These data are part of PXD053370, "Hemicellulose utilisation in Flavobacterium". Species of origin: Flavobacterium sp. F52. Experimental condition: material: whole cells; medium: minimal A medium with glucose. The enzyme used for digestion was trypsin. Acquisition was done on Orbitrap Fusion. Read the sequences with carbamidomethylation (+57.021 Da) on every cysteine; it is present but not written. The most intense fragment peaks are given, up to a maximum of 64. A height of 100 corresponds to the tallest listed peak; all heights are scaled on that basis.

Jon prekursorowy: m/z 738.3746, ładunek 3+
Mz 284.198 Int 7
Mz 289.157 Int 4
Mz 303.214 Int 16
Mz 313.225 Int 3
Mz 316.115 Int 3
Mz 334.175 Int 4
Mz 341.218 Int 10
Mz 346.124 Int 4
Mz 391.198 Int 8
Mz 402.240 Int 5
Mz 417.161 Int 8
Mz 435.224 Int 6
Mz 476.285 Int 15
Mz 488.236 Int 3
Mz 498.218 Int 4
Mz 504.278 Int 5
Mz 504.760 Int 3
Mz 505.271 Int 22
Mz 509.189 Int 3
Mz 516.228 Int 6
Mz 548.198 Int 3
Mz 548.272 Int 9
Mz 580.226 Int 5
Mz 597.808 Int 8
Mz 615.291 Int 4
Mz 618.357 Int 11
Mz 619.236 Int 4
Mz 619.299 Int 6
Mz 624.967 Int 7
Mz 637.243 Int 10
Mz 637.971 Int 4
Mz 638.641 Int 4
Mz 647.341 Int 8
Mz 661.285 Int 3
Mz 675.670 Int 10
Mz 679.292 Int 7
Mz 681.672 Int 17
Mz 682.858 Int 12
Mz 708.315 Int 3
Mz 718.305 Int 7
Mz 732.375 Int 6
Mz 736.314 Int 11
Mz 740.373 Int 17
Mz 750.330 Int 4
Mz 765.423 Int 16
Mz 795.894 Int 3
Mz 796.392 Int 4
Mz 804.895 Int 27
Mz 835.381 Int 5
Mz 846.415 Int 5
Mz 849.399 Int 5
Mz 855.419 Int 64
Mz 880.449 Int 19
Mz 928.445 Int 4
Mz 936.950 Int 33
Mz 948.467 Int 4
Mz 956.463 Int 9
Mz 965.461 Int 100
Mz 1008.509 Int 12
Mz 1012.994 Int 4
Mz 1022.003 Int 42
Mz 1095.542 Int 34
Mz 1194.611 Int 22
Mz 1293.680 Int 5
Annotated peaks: [(303.21, "y2 +KR"), (505.27, "y4 +SD"), (618.36, "y5 +I"), (765.42, "y6 +F"), (880.45, "y7 +D"), (1008.51, "y8 +Q"), (504.76, "y8^2+"), (1095.54, "y9 +S"), (548.27, "y9^2+"), (1194.61, "y10 +V"), (597.81, "y10^2+"), (1293.68, "y11 +V"), (647.34, "y11^2+"), (682.86, "y12^2+ +A"), (740.37, "y13^2+ +D"), (804.90, "y14^2+ +E"), (855.42, "y15^2+ +T"), (936.95, "y16^2+ +Y"), (965.46, "y17^2+ +G"), (1022.00, "y18^2+ +L"), (681.67, "y18^3+"), (284.20, "b3 +GIL"), (341.22, "b4 +G"), (504.28, "b5 +Y"), (849.40, "b8 +TED"), (795.89, "y14-18^2+"), (846.42, "y15-18^2+"), (928.45, "y16-17^2+"), (956.46, "y17-18^2+"), (1012.99, "y18-18^2+"), (313.23, "a4"), (476.29, "a5"), (732.38, "precursor-18^3+"), (316.12, "internal EDA"), (334.18, "internal LGY"), (346.12, "internal TED"), (417.16, "internal TEDA"), (435.22, "internal LGYT"), (509.19, "internal YTED"), (796.39, "y14-18^2+ isotope")]
Candidate: GILGYTEDAVVSQDFISDKR
Conf.: high, 99%
Error: +0.4 ppm | Bond coverage: 16 of 19 | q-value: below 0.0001 | Source protein: Glyceraldehyde-3-phosphate dehydrogenase (gapA, A0A1G5HCQ8) | Position in protein: 271-290 | Neutral mass: 2212.102 Da